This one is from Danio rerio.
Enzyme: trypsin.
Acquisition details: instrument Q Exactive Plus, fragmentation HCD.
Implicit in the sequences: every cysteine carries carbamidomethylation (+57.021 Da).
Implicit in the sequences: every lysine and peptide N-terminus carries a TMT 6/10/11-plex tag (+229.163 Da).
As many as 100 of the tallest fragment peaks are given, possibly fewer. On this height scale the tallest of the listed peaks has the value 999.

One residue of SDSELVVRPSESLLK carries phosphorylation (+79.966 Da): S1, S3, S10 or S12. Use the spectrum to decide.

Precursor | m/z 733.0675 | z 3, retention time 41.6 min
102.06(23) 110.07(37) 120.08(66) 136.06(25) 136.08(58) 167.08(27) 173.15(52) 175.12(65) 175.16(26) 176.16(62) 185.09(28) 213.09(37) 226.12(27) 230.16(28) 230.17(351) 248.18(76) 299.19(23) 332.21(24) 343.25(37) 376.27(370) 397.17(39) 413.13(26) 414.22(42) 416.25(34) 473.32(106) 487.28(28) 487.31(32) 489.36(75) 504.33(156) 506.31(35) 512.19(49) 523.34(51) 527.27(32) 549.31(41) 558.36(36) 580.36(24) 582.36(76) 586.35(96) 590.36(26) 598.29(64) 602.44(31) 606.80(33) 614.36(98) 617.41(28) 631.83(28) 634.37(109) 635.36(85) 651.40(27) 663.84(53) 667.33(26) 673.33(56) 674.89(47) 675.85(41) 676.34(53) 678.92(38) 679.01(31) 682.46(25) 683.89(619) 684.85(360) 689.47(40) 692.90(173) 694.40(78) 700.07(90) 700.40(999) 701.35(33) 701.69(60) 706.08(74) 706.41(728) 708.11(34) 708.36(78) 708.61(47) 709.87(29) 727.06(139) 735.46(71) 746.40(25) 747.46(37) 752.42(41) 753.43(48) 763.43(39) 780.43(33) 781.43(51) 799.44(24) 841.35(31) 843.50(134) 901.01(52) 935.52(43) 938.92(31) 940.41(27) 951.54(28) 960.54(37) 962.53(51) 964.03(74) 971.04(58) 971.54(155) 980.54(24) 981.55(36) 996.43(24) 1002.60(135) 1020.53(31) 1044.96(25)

Agreement with b2 at 512.19, y13^2+ at 843.50 and y14^2+ at 901.01 is found for S1 but not for S3. The site that agrees with y11^2+ at 735.46, y13^2+ at 843.50 and y7 at 1002.60 is S1 and not S10. Agreement with y11^2+ at 735.46, y13^2+ at 843.50 and y7 at 1002.60 is found for S1 but not for S12. The residue carrying it is S1: S(+79.97)DSELVVRPSESLLK.

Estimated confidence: 99%
Peak annotations: 376.27: y1 +K | 489.36: y2 +L | 602.44: y3 +L | 689.47: y4 +S | 1002.60: y7 +PSE | 678.92: y10^2+ +VVR | 735.46: y11^2+ +L | 843.50: y13^2+ +SE | 901.01: y14^2+ +D | 397.17: b1 +S(+79.97) | 512.19: b2 +D | 841.35: b5 +SEL | 940.41: b6 +V | 598.29: b8^2+ +VR | 414.22: b2-H3PO4 | 549.31: b8-H3PO4^2+ | 700.40: parent-H3PO4^3+ | 727.06: parent-H2O^3+